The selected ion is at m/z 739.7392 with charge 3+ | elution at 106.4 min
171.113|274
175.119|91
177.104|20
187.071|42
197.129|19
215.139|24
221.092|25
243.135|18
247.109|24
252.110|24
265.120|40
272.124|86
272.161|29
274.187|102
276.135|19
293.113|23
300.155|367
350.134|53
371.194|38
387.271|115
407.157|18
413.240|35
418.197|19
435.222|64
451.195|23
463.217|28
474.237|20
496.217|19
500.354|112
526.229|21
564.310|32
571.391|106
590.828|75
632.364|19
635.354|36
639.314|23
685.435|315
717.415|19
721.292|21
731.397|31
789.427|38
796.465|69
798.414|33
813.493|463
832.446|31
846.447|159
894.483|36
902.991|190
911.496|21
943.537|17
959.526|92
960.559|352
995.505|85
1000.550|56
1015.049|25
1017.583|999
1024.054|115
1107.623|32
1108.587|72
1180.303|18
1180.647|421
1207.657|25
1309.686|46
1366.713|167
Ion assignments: 564.31 -> y6; 635.35 -> y7; 798.41 -> y8; 911.50 -> y9; 1107.62 -> y11; 632.36 -> y12++; 789.43 -> y15++; 846.45 -> y16++; 902.99 -> y17++; 959.53 -> y18++; 1024.05 -> y19++; 171.11 -> b2; 300.16 -> b3; 413.24 -> b4; 1015.05 -> y19-H2O++; 272.16 -> a3; 276.14 -> internal AGF
Hits:
  AVEILNNAERPVIYAGFGGVK - 99%
Theoretical neutral mass: 2216.1954 Da
Intensity explained: 25%
Backbone bonds with an ion: 11 of 20
Protein match: Pyruvate oxidase (spxB, Q54970)
Protein positions: 199-219
Measured neutral mass: 2216.196 Da
Residues whose order the peaks leave open: A1-V2, N7-E9, P11-V12, G16-K21
Likely also present: LGEYGFQNALIVR, 2+, precursor 740.40. Ions: 175.12 -> y1; 274.19 -> y2; 387.27 -> y3; 463.22 -> b4; 500.35 -> y4; 571.39 -> y5; 685.44 -> y6; 813.49 -> y7; 960.56 -> y8; 1017.58 -> y9; 1180.65 -> y10; 1309.69 -> y11; 1366.71 -> y12

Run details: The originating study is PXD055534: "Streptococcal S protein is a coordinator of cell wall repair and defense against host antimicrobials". organism=Streptococcus pneumoniae D39. Conditions of this sample: strain: D39; material: cell lysate; medium: C+Y medium; time: exponential phase (OD600 0.2); extract: GFP-Trap pull-down. The digest was prepared with trypsin. Acquisition was done on Orbitrap Exploris 480.